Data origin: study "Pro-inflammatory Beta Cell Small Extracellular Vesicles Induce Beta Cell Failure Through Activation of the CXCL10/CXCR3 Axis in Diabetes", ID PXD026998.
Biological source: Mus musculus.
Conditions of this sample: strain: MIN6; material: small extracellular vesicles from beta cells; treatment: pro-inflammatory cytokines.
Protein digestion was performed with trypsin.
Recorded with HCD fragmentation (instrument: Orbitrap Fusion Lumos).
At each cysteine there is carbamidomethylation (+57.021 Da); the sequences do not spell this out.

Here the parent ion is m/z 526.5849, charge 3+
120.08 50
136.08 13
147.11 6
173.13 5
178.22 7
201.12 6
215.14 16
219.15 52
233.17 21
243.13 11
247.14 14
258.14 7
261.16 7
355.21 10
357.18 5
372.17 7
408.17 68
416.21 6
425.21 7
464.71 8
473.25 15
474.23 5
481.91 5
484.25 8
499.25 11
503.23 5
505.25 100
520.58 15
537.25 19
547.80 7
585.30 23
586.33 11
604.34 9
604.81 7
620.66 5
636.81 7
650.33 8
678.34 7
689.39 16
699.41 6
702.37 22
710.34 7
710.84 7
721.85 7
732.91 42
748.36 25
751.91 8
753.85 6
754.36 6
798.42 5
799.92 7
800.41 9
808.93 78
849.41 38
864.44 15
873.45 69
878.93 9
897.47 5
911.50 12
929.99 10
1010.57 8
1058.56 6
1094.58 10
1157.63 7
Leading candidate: ASFSVLGDILGSAM(ox)R, carrying a calcium ion in place of two protons (+37.947 Da) at an undetermined site
Probability: 40%
Close rivals: other - 60%
Measured neutral mass: 1576.733 Da
Peak labels: 120.08 imm(F); 473.25 y5-CH4SO; 505.25 precursor-CH4SO 3+; 520.58 precursor-H2O 3+; 537.25 y5; 586.33 y6-CH4SO; 636.81 y12 2+; 650.33 y6; 678.34 y13-CH4SO 2+; 710.34 y13 2+; 710.84 y13 2+ iso1; 753.85 y14 2+; 754.36 y14 2+ iso1